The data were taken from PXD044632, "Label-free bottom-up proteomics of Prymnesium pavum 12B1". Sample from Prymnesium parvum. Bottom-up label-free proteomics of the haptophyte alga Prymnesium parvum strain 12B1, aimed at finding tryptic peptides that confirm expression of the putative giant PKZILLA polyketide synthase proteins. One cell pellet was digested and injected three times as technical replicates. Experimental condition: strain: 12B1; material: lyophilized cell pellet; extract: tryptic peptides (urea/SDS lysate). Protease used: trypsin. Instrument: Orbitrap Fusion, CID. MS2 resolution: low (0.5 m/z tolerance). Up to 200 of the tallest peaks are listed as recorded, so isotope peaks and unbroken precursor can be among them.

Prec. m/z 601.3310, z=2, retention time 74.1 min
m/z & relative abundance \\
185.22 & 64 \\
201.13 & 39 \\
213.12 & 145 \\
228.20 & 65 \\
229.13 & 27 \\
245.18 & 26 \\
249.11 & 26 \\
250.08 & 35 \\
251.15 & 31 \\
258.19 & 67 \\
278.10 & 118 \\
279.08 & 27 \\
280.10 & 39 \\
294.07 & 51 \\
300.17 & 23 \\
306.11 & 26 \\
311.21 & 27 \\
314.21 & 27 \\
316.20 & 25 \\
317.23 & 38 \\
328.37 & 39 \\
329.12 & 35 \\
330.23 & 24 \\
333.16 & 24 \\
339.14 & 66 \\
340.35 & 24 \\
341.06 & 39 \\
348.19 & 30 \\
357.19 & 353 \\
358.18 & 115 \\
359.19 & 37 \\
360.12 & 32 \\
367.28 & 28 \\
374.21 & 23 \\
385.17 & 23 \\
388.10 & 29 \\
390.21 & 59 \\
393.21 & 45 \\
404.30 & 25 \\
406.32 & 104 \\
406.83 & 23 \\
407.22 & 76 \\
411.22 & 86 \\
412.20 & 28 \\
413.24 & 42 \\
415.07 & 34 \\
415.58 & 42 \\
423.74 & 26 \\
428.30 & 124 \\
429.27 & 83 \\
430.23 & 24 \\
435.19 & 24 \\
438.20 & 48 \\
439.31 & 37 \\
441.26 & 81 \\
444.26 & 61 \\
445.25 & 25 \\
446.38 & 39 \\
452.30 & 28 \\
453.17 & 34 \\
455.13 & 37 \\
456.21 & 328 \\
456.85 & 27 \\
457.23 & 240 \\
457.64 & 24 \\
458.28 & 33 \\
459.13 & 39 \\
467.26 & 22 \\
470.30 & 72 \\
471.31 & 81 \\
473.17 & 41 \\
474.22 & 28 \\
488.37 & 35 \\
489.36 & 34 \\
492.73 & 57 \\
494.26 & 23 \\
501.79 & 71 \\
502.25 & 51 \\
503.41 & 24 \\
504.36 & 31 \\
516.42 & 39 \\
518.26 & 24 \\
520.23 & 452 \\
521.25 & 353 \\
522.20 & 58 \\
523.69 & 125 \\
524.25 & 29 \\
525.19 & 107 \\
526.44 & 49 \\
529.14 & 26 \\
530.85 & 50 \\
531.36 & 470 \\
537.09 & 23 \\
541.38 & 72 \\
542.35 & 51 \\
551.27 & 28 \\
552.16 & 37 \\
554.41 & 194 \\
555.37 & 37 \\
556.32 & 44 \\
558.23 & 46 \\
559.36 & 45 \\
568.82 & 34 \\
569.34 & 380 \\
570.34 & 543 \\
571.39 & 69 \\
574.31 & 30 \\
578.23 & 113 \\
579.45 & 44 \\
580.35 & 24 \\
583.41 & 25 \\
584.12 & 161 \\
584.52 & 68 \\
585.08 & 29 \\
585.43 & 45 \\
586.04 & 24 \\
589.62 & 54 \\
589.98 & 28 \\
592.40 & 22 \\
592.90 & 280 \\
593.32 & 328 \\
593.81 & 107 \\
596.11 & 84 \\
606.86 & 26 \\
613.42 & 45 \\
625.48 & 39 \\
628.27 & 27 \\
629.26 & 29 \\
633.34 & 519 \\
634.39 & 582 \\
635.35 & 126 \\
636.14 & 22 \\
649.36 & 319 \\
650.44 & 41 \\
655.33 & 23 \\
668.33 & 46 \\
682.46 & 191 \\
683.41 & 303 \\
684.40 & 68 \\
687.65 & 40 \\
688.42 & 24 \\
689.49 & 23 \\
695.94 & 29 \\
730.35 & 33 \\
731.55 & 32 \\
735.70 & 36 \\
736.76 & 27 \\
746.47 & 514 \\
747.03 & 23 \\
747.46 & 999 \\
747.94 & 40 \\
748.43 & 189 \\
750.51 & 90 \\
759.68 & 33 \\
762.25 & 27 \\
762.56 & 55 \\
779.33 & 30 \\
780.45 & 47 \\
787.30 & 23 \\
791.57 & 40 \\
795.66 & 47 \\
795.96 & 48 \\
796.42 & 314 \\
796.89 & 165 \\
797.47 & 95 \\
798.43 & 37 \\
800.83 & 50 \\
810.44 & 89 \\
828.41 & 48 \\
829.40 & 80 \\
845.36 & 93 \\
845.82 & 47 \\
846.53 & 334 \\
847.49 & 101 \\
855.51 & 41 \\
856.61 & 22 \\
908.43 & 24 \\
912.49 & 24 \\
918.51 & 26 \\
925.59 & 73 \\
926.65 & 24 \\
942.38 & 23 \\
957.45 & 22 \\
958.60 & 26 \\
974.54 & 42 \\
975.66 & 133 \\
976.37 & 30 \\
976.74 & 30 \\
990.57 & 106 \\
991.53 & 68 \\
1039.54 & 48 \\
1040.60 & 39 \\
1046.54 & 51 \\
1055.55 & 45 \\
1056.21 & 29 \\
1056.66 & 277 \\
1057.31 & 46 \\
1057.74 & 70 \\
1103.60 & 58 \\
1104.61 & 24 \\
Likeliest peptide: VGAEVIINQMK
Conf.: 99%
Modifications: none
Formula: C52H92N14O16S
Monoisotopic mass: 1200.6536 Da
Intensity explained: 23%
Backbone bonds with an ion: 8 of 10
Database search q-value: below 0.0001
Protein match: Cilia- and flagella-associated protein 45 (AB1Y20_011796, A0AB34IJ60)
Species: Prymnesium parvum
Observed mass: 1200.647 Da
Matched peaks: y2 = 278.10 | y3 = 406.32 | y4 = 520.23 | y5 = 633.34 | y6 = 746.47 | y7 = 845.36 | y8 = 974.54 | b3 = 228.20 | b4 = 357.19 | b5 = 456.21 | b6 = 569.34 | b7 = 682.46 | b8 = 796.42 | b10 = 1055.55 | b4-18 = 339.14 | b5-18 = 438.20 | a5 = 428.30 | b4+i = 358.18